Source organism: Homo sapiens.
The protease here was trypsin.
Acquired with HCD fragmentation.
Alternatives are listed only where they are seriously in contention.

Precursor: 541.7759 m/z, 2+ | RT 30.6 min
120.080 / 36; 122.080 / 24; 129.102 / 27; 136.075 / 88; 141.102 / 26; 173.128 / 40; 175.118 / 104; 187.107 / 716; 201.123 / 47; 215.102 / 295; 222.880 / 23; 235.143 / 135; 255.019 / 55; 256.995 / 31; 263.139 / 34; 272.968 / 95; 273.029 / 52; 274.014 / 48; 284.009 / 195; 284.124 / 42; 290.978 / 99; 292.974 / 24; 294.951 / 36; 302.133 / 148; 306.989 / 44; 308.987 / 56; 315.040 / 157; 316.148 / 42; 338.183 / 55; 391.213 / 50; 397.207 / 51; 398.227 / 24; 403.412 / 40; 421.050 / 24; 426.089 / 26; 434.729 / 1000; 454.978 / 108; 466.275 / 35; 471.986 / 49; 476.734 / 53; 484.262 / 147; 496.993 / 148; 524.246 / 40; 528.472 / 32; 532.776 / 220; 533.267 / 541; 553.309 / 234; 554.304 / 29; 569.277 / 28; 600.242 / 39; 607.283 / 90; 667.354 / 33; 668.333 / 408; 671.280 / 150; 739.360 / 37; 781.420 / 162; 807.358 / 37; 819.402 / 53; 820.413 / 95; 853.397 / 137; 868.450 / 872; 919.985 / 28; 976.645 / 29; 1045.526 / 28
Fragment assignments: 136.075: Y immonium, 173.128: SL-CO internal, 175.118: y1, 187.107: a2, 201.123: SL internal, 215.102: b2, 284.124: b3-H2O, 302.133: b3, 316.148: SLD internal, 338.183: y2, 391.213: y6^2+, 397.207: b4-H2O, 434.729: y7^2+, 466.275: y3, 484.262: y8^2+, 532.776: p-H2O^2+, 533.267: p-NH3^2+, 553.309: y4, 668.333: y5, 781.420: y6, 868.450: y7
Ranking: {"DVSLDSKYR": "99%"}
Molecular formula: C46H75N13O17 | Mass error: -2.9 ppm | Intensity explained: 67% | Protein match: Zinc finger and SCAN domain-containing protein 31 (ZSCAN31, Q96LW9) | Residues: 209-217 | Protein's organism: Homo sapiens | Measured neutral mass: 1081.537 Da | Residues whose order the peaks leave open: none